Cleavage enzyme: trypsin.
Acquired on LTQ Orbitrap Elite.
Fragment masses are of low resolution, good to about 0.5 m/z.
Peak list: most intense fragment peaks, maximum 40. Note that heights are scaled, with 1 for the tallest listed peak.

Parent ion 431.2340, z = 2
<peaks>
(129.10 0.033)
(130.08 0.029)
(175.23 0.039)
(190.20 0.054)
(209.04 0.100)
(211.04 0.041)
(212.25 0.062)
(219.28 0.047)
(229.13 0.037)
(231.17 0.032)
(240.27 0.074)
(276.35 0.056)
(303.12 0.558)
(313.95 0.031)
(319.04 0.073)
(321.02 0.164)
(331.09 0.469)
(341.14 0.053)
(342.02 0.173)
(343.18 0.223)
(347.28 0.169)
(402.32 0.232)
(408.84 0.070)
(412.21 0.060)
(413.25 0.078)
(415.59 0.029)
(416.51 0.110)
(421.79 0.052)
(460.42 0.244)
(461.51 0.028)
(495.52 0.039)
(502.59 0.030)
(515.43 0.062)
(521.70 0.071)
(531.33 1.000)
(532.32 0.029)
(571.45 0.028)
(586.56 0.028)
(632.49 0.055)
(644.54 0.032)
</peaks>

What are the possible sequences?
[Carbamidomethyl]-C[Carbamidomethyl]LALATR [fairly confident]

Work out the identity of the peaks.
y1	175.23
y2	276.35
y3	347.28
y4	460.42
y5	531.33
y6	644.54
b2	331.09
b3	402.32
b4	515.43
b5	586.56
a1	190.20
a2	303.12
y4 13C	461.51
y5 13C	532.32

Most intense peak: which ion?
That peak, m/z 531.33, is y5: the last 5 residues (ALATR), charge 1+.

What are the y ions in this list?
y1, y2, y3, y4, y5 and y6.

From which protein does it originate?
Sarcoplasmic/endoplasmic reticulum calcium ATPase 1 (Atp2a1, Q8R429), residues 561 to 567; number of other genes with the same peptide: 1.

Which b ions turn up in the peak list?
b2, b3, b4 and b5.